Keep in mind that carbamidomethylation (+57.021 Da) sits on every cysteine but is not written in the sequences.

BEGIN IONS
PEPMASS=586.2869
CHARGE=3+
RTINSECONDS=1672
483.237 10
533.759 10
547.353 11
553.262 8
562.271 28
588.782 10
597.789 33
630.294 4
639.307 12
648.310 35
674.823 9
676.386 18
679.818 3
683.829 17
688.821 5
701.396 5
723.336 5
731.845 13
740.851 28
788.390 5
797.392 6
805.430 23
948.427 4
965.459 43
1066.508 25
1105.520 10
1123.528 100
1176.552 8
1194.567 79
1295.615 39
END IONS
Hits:
  YLNATAGTCEEMIKR 50%
  YLNATAGTCEEMLKR 50%
The I/L forms fit the peaks equally well.
Assignments (top candidate): {"y9+": 1123.528, "y10+": 1194.567, "y7+": 965.459, "y11+": 1295.615, "y11++": 648.310, "y10++": 597.789, "y13++": 740.851, "y9++": 562.271, "y8+": 1066.508, "y6+": 805.430, "y5+": 676.386, "y12++": 683.829, "y13-H2O++": 731.845, "y11-H2O++": 639.307, "y9-H2O+": 1105.520, "y8++": 533.759, "y7++": 483.237, "y10-H2O++": 588.782, "y12-H2O++": 674.823, "y9-H2O++": 553.262, "y10-H2O+": 1176.552, "y14++": 797.392, "y7-NH3+": 948.427}

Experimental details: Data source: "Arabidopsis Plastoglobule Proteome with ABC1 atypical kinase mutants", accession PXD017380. The sample was sourced from Arabidopsis thaliana. Recorded for this sample: strain: Col-0; time: 2.5 weeks growth; medium: soil, 16 hour photoperiod. Enzyme: trypsin. The instrument used was Q Exactive.